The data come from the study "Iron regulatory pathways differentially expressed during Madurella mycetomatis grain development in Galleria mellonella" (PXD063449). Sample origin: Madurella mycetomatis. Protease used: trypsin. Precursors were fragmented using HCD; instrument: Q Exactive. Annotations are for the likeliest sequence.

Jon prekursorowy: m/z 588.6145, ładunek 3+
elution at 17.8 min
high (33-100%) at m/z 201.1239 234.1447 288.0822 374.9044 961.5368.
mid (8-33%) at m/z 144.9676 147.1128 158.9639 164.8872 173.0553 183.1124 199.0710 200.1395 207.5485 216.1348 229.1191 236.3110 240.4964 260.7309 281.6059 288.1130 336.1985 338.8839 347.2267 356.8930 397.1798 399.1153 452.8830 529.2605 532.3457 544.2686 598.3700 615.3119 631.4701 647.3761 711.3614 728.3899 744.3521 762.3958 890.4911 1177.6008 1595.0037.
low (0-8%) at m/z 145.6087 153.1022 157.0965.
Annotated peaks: y1+ 147.1128; int(DG) 173.0553; int(AK) 200.1395; a2+ 201.1239; y2-H2O+ 216.1348; b2+ 229.1191; y2+ 234.1447; int(DGD) 288.0822; y3+ 347.2267; y5+ 532.3457; y6+ 647.3761; y7+ 762.3958; y8+ 890.4911; y9+ 961.5368; y11+ 1177.6008
First choice: VEDGDASEAKDDGKISK
Conf.: very high
Other possibilities: nothing close
Mods: none; Theoretical neutral mass: 1762.8221 Da; Intensity explained: 54%; Cleavages seen: 10 of 16; Source protein: Tryptophan--tRNA ligase, cytoplasmic (MMYC01_203168, A0A175W1R1); Taxon: Madurella mycetomatis; Order not fixed by the main ion series: V1-E2, D3-A6, S7-E8, G13-K14